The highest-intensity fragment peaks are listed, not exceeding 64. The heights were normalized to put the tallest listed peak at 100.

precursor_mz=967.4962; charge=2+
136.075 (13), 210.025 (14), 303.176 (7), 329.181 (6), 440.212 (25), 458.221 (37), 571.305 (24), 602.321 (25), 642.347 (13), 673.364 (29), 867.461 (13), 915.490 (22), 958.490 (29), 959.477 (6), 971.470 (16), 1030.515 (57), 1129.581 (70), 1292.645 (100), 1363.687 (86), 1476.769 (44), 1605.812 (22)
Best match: EAKELAYVDEIAGLEQR
Match confidence: 99%
Other candidates: n/a
Molecular formula: C84H136N22O30
Precursor error: -0.7 ppm
Explained intensity: 95%
Bond coverage: 11 of 16
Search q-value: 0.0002
Annotated peaks: 136.075 [imm Y], 303.176 [y2], 329.181 [b3], 440.212 [b4-H2O], 458.221 [b4], 571.305 [b5], 602.321 [y5], 642.347 [b6], 673.364 [y6], 867.461 [y15(2+)], 915.490 [y8], 958.490 [p-H2O(2+)], 1030.515 [y9], 1129.581 [y10], 1292.645 [y11], 1363.687 [y12], 1476.769 [y13], 1605.812 [y14]

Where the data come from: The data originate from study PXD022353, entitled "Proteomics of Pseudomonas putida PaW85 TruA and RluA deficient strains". organism=Pseudomonas putida KT2440. Experimental condition: strain: PaW85 (KT2440 isogenic); material: whole cells; genotype: wild type; medium: M9 glucose + casamino acids; time: mid-log phase. Proteolytic enzyme: trypsin. Source instrument: LTQ Orbitrap XL.